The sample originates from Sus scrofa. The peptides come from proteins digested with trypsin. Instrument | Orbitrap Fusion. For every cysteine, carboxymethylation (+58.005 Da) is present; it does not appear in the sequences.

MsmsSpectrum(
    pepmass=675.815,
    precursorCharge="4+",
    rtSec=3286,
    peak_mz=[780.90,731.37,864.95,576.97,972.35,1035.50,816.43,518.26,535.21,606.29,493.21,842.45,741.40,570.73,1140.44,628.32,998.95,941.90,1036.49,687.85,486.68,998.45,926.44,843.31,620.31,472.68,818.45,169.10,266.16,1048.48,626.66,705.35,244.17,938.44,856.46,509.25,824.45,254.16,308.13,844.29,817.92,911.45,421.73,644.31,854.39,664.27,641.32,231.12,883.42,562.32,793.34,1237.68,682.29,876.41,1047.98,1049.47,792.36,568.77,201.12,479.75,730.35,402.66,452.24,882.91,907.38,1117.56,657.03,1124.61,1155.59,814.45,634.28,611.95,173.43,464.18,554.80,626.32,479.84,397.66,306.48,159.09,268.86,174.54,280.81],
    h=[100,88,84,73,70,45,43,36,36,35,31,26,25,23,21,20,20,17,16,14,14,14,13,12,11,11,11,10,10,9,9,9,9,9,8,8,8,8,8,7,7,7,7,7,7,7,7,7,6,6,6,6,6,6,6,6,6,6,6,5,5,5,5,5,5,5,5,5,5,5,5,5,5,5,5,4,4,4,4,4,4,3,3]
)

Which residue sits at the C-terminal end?
Lysine (K).

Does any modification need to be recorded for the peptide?
No, none.

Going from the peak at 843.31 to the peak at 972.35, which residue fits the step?
Gap: 129.04 | Match: glutamate (E) | Residue mass: 129.04

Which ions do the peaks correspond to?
{"308.13": "y2+", "493.21": "y4+", "606.29": "y5+", "705.35": "y6+", "818.45": "y7+", "1117.56": "y10+", "687.85": "y12++", "731.37": "y13++", "780.90": "y14++", "816.43": "y15++", "864.95": "y16++", "576.97": "y16+++", "266.16": "b2+", "452.24": "b3+", "682.29": "b5+", "843.31": "b6+", "972.35": "b7+", "486.68": "b7++", "535.21": "b8++", "1140.44": "b9+", "570.73": "b9++", "792.36": "b13++", "941.90": "b16++", "998.45": "b17++", "1047.98": "b18++", "628.32": "y11-H2O++", "169.10": "int(PA)", "254.16": "int(RP)", "159.09": "W immonium", "998.95": "b17++ iso1", "1048.48": "b18++ iso1"}

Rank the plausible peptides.
KHWDDCEPAVSTRPSDIVIGQCK - firm, 99%

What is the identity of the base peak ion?
m/z 780.90 is labelled y14++, which refers to the last 14 residues (VSTRPSDIVIGQCK), charge 2+.

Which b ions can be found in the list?
b2, b3, b5, b6, b7, b8, b9, b13, b16, b17 and b18.

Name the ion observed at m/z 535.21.
The peak at m/z 535.21 belongs to b8++, i.e. the first 8 residues (KHWDDCEP), charge 2+.

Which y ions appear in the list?
y2, y4, y5, y6, y7, y10, y12, y13, y14, y15 and y16.